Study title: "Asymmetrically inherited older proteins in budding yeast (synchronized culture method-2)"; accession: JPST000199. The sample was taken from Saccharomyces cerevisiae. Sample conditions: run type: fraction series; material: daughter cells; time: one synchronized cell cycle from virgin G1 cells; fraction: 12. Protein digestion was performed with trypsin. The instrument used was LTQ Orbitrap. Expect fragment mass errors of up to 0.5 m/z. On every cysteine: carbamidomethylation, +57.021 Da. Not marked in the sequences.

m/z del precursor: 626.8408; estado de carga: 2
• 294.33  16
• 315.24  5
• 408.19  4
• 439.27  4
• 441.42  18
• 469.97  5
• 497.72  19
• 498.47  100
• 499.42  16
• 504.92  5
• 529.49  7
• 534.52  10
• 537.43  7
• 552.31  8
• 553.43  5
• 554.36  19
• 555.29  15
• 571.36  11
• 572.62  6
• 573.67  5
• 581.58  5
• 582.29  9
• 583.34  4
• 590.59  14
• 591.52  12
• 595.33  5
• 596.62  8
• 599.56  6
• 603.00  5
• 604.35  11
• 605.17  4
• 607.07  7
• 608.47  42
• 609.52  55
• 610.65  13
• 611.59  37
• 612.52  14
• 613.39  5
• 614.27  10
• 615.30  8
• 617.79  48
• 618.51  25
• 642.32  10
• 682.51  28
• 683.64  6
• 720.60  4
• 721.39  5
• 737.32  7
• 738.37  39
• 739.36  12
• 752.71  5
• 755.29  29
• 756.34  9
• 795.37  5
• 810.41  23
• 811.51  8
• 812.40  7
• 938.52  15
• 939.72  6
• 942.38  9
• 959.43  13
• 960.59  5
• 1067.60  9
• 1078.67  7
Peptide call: ANEQQAIGFLR[Label:13C(6)] (high)
Chemical formula: C48[13C]6H87N17O17
Theoretical neutral mass: 1251.6667 Da
Mass error: +0.3 ppm
Bond coverage: 8 of 10
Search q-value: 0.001
Observed mass: 1251.667 Da
Order not shown by the fragments: A1-N2, L10-R11
Annotation: {"498.47": "y4", "617.79": "precursor-H2O^2", "738.37": "b7-NH3", "611.59": "y5", "755.29": "b7", "682.51": "y6", "810.41": "y7", "554.36": "b5-NH3", "441.42": "y3", "294.33": "y2", "499.42": "y4 isotope", "938.52": "y8", "612.52": "y5 isotope", "959.43": "b9", "739.36": "b7-NH3 isotope", "571.36": "b5", "534.52": "y9^2", "642.32": "b6", "1067.60": "y9", "756.34": "b7 isotope", "942.38": "b9-NH3", "811.51": "y7 isotope", "737.32": "b7-H2O", "939.72": "y8 isotope", "683.64": "y6 isotope", "469.97": "y8^2", "795.37": "b8-NH3", "960.59": "b9 isotope", "315.24": "b3"}